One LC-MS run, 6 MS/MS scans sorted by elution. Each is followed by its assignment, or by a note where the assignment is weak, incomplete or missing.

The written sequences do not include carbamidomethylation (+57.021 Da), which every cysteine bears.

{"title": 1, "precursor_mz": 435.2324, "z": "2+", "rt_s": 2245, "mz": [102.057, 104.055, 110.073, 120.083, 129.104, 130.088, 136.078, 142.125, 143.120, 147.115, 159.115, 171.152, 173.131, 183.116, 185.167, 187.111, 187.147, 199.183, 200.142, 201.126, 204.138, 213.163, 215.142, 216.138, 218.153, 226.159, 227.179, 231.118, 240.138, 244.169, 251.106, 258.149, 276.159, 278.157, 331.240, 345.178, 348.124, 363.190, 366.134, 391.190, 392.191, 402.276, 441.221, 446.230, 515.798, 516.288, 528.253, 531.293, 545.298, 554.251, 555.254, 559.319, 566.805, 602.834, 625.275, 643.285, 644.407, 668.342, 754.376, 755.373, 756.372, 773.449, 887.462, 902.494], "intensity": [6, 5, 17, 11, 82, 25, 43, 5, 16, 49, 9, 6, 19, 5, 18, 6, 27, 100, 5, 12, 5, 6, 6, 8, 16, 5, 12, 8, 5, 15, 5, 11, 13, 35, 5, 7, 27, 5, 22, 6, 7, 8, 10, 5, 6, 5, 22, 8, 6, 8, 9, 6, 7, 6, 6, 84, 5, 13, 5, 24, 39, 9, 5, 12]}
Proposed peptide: LIDSYMK
Match confidence: 0.98
Modified residues: none
Calculated mass: 868.4364 Da
Explained intensity: 57%
Cleavages seen: 6 of 6
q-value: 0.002
Neutral mass: 868.450 Da
Annotated peaks:
104.055 immonium M
129.104 y1-H2O
130.088 y1-NH3
136.078 immonium Y
147.115 y1
199.183 a2
227.179 b2
251.106 SY internal
278.157 y2
348.124 DSY-H2O internal
366.134 DSY internal
441.221 y3
528.253 y4
625.275 y5-H2O
643.285 y5
756.372 y6
Apparently also in the isolation window: VSSKEEIEALAK, 3+, precursor 435.25. Ions: b2 187.111, y2 218.153, y3 331.240, y4 402.276, y6 644.407, y7 773.449, y8 902.494

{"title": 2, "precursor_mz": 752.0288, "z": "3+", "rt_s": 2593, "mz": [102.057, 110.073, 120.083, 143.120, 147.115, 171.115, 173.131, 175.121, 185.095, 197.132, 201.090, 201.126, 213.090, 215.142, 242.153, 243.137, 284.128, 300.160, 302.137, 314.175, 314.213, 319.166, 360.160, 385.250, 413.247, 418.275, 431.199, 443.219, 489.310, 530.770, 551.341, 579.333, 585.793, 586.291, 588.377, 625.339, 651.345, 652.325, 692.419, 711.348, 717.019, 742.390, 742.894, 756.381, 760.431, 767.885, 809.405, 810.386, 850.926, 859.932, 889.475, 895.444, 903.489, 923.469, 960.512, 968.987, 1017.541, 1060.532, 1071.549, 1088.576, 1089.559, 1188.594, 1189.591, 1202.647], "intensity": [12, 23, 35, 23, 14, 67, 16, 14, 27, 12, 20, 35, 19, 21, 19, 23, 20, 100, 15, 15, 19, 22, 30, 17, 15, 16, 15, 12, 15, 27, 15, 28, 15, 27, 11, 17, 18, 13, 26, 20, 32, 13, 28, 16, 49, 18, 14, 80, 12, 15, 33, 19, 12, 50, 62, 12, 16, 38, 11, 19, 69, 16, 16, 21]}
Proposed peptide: no peptide assigned
Neutral mass: 2253.065 Da

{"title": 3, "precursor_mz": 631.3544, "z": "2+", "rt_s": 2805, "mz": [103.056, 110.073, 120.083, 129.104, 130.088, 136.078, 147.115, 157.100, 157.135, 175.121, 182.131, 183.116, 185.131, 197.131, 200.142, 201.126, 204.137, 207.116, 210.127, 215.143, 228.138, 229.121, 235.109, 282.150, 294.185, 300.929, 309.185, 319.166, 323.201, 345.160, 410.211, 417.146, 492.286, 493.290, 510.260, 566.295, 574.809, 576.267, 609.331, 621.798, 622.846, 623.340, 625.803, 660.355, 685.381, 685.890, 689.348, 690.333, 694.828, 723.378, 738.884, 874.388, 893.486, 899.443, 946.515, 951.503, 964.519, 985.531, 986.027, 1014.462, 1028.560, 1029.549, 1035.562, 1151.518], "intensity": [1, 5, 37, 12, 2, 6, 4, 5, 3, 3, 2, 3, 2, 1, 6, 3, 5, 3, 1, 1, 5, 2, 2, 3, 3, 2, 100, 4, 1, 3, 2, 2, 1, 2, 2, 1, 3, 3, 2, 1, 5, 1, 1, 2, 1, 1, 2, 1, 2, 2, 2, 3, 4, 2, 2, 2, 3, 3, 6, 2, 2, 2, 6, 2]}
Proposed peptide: no reliable match
Neutral mass: 1260.694 Da

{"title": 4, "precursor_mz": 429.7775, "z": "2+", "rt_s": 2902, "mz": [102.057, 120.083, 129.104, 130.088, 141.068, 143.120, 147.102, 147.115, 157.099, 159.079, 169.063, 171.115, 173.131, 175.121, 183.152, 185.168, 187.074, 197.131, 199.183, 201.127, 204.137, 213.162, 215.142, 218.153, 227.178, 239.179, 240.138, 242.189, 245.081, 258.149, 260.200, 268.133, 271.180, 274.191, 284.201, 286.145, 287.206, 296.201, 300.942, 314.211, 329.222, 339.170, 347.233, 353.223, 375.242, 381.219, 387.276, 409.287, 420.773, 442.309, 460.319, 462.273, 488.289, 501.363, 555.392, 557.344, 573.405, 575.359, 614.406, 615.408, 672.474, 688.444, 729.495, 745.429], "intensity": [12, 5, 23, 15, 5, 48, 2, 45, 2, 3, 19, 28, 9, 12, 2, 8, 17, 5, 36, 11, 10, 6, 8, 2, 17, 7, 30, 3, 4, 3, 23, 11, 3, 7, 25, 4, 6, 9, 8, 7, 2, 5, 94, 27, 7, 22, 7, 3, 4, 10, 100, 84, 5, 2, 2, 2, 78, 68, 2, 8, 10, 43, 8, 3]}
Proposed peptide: EGVLLSLK
Match confidence: 0.90
Modified residues: none
Calculated mass: 857.5222 Da
Explained intensity: 56%
Cleavages seen: 7 of 7
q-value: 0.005
Neutral mass: 857.540 Da
Annotated peaks:
102.057 a1
129.104 y1-H2O
130.088 y1-NH3
147.115 y1
157.099 GV internal
159.079 a2
169.063 b2-H2O
173.131 LS-CO internal
185.168 VL-CO internal
187.074 b2
199.183 LL-CO internal
201.127 LS internal
213.162 VL internal
227.178 LL internal
242.189 y2-H2O
258.149 a3
260.200 y2
268.133 b3-H2O
286.145 b3
287.206 y5²⁺
296.201 LLS-H2O internal
314.211 LLS internal
329.222 y3-H2O
347.233 y3
381.219 b4-H2O
420.773 parent-H2O²⁺
442.309 y4-H2O
460.319 y4
555.392 y5-H2O
573.405 y5
672.474 y6
729.495 y7

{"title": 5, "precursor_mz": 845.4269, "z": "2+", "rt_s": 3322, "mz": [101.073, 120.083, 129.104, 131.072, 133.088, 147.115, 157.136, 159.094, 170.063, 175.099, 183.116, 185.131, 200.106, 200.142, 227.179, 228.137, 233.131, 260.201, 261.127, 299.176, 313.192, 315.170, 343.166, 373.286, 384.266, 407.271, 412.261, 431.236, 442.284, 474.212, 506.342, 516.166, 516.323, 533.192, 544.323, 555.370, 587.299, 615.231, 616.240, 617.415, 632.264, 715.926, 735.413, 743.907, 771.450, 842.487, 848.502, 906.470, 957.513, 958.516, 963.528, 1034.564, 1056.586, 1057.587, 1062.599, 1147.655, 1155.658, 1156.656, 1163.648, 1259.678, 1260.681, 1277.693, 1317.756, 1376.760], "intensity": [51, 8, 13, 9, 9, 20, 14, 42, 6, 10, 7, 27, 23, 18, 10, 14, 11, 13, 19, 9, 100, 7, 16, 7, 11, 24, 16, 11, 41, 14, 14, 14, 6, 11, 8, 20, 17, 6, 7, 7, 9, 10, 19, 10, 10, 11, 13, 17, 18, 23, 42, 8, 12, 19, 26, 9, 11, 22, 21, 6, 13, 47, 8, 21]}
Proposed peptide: unknown
Neutral mass: 1688.839 Da

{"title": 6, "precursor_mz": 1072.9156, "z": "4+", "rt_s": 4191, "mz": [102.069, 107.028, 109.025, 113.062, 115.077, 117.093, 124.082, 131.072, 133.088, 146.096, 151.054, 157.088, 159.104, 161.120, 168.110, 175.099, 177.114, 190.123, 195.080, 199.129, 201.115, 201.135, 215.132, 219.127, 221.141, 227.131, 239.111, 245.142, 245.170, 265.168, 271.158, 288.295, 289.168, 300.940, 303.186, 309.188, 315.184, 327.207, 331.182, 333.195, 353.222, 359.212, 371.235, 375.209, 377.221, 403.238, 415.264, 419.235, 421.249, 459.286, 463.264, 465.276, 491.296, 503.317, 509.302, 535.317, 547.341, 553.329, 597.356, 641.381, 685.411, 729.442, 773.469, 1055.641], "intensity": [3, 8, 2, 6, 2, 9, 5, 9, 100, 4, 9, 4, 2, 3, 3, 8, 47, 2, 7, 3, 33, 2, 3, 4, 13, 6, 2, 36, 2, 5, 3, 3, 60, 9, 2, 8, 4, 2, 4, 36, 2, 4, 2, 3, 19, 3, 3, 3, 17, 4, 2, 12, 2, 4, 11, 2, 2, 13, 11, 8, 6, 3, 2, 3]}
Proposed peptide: unassigned
Neutral mass: 4287.633 Da

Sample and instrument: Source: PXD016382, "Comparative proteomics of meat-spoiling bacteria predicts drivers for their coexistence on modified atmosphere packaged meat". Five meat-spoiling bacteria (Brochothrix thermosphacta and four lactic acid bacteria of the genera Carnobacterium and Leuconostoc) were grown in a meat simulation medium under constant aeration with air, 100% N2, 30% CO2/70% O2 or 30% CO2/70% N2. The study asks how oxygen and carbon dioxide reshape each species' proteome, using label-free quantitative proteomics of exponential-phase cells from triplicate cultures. Conditions of this sample: material: bacterial cells; medium: meat simulation medium; time: exponential growth phase. Peptides were generated by digestion with trypsin. Instrument used: Q Exactive HF-X. Fragmentation used: HCD.